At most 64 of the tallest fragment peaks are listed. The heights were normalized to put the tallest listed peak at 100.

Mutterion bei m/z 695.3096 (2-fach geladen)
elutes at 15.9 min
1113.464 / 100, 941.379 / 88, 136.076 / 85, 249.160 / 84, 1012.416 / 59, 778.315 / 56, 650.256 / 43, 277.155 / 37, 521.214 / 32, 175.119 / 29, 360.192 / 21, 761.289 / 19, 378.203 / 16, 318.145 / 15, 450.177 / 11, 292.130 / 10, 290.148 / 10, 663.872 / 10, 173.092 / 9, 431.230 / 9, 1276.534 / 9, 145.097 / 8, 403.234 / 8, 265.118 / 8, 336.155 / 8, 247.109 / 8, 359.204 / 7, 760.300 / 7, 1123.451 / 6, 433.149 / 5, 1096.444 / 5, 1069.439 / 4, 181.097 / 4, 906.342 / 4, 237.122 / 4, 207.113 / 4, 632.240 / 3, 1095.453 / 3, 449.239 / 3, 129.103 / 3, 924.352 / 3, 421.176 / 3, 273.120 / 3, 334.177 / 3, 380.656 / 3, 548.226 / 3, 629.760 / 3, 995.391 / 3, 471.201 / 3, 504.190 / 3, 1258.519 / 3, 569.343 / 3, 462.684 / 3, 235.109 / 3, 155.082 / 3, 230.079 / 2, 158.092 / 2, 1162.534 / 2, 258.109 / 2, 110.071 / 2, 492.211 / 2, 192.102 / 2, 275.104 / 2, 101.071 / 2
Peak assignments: 1113.464 [y9] | 941.379 [y7] | 136.076 [Imm-Y] | 249.160 [a2] | 1012.416 [y8] | 778.315 [y6] | 650.256 [y5] | 277.155 [b2] | 521.214 [y4] | 175.119 [y1] | 360.192 [b3-H2O] | 761.289 [y6-NH3] | 378.203 [b3] | 318.145 [YTA-H2O internal] | 450.177 [y3] | 292.130 [YQ internal] | 290.148 [y2] | 173.092 [TA internal] | 431.230 [b4-H2O] | 1276.534 [y10] | 145.097 [TA-CO internal] | 265.118 [YT internal] | 336.155 [YTA internal] | 247.109 [YT-H2O internal] | 760.300 [y6-H2O] | 433.149 [y3-NH3] | 1096.444 [y9-NH3] | 237.122 [YT-CO internal] | 207.113 [AY-CO internal] | 632.240 [y5-H2O] | 1095.453 [y9-H2O] | 449.239 [b4] | 924.352 [y7-NH3] | 273.120 [y2-NH3] | 380.656 [y6-H2O++] | 548.226 [y9-H2O++] | 629.760 [y10-H2O++] | 995.391 [y8-NH3] | 504.190 [y4-NH3] | 1258.519 [y10-H2O] | 462.684 [y7-NH3++] | 235.109 [AY internal] | 155.082 [TA-H2O internal] | 158.092 [y1-NH3] | 258.109 [QE internal] | 492.211 [AYQE internal] | 101.071 [Imm-Q]
Peptide call: LYTAYQEAC(+57.02)DR (confidence 0.99)
PTMs: carbamidomethylation on C9; Elemental formula: C59H88N16O21S; Calculated mass: 1388.6031 Da; Share of listed intensity explained: 92%; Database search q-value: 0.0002; Protein match: DNA 3'-5' helicase (VC_0190, Q9KVF6); Location: 173-183; Neutral mass: 1388.605 Da; Stretches of unproven order: none

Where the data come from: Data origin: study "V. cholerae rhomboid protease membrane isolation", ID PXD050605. The sample under study is from Vibrio cholerae O1 biovar El Tor str. N16961. Digestion of the proteins employed trypsin. These spectra were measured on Orbitrap Fusion Lumos.